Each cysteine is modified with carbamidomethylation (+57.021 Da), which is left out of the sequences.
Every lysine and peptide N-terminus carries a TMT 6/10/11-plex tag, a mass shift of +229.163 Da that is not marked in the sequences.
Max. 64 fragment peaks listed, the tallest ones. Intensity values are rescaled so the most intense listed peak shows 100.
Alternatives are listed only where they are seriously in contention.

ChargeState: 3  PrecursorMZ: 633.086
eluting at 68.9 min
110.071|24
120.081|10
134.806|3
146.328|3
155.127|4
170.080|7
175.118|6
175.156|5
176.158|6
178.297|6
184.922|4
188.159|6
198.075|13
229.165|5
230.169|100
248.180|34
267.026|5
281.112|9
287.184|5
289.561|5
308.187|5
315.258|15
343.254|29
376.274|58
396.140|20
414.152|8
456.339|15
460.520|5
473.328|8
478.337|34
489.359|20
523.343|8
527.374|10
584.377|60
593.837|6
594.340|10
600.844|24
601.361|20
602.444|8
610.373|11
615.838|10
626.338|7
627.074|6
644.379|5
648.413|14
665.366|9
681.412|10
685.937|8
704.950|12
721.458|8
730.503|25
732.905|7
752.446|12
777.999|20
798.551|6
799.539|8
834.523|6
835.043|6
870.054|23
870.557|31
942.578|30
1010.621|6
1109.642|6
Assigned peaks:
- 230.17: tag ion
- 315.26: a1
- 343.25: b1
- 376.27: y1
- 456.34: b2
- 478.34: b5++
- 489.36: y2
- 527.37: b3
- 584.38: b7++
- 602.44: y3
- 627.07: precursor-H2O+++
- 648.41: b8++
- 685.94: y8++
- 704.95: b9++
- 721.46: y9++
- 730.50: y4
- 778.00: y10++
- 942.58: y6
Proposed sequence: LIAAKPDQLIK
Chance of being right: 0.99
Lower-ranked matches: nothing close
Molecular formula: C80[13C]12H160N17[15N]3O21 | Calculated mass: 1896.2381 Da | Bond coverage: 8 of 10 | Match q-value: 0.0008 | Neutral mass: 1896.236 Da | Stretches of unproven order: A4-K5, P6-D7

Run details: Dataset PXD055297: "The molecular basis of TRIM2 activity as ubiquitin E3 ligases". Organisms in this study: Homo sapiens and Mus musculus. The proteins underwent trypsin digestion. The spectra were recorded with HCD fragmentation.